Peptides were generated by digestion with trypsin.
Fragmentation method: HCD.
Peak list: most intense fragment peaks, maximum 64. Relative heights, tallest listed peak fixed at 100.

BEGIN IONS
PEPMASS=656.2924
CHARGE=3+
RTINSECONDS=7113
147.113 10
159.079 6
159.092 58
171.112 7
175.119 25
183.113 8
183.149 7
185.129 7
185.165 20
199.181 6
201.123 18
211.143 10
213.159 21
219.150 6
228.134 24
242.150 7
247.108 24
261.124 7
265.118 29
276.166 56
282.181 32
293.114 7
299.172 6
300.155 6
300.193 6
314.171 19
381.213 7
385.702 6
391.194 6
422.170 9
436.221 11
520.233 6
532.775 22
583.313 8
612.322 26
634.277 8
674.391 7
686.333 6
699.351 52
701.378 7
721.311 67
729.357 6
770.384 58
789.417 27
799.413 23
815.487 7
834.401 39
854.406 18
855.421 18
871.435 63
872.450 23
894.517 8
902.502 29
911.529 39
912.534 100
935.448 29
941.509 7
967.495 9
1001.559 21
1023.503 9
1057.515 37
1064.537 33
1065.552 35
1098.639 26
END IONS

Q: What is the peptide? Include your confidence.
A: EYFSDLNYTLSNEDTR
Reliability: very high, 99%
Other possibilities: none

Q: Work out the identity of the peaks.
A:
- y1, 175.119
- a2, 265.118
- y2, 276.166
- b2, 293.114
- y3, 391.194
- b3-H2O, 422.170
- y4, 520.233
- y5, 634.277
- y6, 721.311
- y7, 834.401
- y8, 935.448
Further peaks fit a co-eluting peptide: LPTSITDALWTASGGHVSR (3+), giving b2 211.143, y6 612.322, y7 699.351, y9 871.435, y10 1057.515